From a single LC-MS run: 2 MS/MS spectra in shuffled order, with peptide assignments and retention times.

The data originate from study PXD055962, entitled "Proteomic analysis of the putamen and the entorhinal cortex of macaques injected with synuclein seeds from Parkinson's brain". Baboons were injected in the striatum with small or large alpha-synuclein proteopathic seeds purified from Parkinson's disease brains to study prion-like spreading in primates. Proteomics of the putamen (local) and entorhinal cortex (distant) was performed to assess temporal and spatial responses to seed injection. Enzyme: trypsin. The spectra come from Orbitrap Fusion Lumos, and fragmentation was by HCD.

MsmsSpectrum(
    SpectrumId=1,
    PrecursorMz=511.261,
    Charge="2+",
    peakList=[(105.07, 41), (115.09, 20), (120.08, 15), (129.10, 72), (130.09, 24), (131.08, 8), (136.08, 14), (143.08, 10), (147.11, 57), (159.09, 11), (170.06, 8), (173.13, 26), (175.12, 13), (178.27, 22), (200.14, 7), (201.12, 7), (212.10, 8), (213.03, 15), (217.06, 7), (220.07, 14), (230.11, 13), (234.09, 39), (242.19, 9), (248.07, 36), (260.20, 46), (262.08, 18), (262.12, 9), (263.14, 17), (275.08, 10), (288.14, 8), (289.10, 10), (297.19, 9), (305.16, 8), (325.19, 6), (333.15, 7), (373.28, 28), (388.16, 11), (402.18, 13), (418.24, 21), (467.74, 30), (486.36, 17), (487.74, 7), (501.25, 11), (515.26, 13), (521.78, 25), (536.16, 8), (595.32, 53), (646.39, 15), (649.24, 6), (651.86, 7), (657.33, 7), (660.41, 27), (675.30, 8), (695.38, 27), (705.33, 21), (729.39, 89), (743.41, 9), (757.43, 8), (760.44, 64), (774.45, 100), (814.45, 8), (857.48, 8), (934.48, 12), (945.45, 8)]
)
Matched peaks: y1 +K (147.11), y2 +L (260.20), y3 +L (373.28), y4 +L (486.36), y5 +C[+71.0371] (660.41), y6 +N (774.45), y7 +C[+57.0215] (934.48), y7(2+) (467.74), b2 +SC[+57.0215] (248.07), b4 +NC[+71.0371] (536.16), b5 +L (649.24), y1-18 (129.10), y1-17 (130.09), y2-18 (242.19), y6-17 (757.43), a2 (220.07), int. NC[+71.0371]L (402.18), int. NC[+71.0371]LL (515.26)
Candidates, best first:
#1 SC[+57.0215]NC[+71.0371]LLLK	highly likely, 90%
RT: 36.5 min

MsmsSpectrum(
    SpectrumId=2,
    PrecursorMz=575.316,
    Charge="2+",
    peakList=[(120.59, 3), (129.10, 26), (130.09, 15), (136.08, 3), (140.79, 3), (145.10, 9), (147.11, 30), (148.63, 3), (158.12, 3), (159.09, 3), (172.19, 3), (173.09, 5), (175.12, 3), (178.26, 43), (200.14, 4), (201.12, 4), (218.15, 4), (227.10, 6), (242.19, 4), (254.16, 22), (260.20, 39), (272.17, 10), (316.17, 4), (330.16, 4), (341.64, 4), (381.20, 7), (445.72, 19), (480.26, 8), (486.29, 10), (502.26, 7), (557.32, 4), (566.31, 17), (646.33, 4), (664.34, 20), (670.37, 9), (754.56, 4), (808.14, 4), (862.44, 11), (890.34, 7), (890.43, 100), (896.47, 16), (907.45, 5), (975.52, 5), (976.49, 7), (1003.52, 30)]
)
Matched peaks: y1 +K (147.11), y2 +I (260.20), y4 +PE (486.29), y6 +PS (670.37), y8 +PE (896.47), b2 +PR (254.16), b4 +PE (480.26), b6 +PS (664.34), b7(2+) +P (381.20), b8 +E (890.43), b8(2+) (445.72), b9 +I (1003.52), b9(2+) (502.26), y1-18 (129.10), y1-17 (130.09), y2-18 (242.19), b6-18 (646.33), a8 (862.44), a9 (975.52), p-18(2+) (566.31), int. PE (227.10)
Candidates, best first:
#1 PRPEPSPEIK	almost certain, 99%
RT: 21.7 min